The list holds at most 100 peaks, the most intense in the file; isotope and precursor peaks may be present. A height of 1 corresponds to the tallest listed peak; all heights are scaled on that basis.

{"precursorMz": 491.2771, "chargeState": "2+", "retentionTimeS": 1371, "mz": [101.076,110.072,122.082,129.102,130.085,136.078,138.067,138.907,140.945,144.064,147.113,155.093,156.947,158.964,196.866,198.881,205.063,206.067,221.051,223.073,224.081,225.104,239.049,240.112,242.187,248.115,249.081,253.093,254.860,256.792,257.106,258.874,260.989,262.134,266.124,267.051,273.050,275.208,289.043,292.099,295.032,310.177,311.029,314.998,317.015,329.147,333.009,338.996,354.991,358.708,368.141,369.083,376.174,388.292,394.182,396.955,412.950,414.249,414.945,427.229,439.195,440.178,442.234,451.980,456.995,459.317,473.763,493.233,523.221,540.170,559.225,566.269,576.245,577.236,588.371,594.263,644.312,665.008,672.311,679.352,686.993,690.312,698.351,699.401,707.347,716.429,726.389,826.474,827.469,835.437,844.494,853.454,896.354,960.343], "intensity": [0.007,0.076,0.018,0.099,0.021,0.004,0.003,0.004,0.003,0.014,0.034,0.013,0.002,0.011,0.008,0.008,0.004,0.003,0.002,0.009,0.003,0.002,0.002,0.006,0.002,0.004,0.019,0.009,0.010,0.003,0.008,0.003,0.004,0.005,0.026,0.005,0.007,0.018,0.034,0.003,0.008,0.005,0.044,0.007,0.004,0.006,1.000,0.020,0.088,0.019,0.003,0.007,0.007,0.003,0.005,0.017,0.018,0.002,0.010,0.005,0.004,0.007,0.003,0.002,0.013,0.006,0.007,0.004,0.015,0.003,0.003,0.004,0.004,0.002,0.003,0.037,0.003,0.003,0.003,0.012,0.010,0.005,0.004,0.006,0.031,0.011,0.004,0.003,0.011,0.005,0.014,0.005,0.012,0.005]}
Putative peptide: HQQEAIKK (50%); HQQEALKK (50%)
Leucine and isoleucine cannot be told apart here.
Measured neutral mass: 980.540 Da
Marked peaks (first sequence): y1-H2O at 129.102, imm H at 110.072, b5 at 594.263, y1 at 147.113, b6 at 707.347, b2 at 266.124, y1-NH3 at 130.085, y2 at 275.208, b4 at 523.221, y7 at 844.494, a6 at 679.352, y7-NH3 at 827.469, y6 at 716.429, b3-H2O at 376.174, y6-NH3 at 699.401, b7 at 835.437, b6-NH3 at 690.312, b3 at 394.182, a5 at 566.269, b2-H2O at 248.115, b5-H2O at 576.245, y7-H2O at 826.474, y5 at 588.371, y3 at 388.292, b5-NH3 at 577.236

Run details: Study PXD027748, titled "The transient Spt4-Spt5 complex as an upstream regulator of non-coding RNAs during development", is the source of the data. The origin of the sample is Paramecium tetraurelia. Conditions of this sample: material: whole-cell extract; time: beginning of sexual cycle (meiosis); medium: WGP medium, then starved; extract: anti-FLAG immunoprecipitate. The protease used was trypsin. Analysis was carried out on Q Exactive.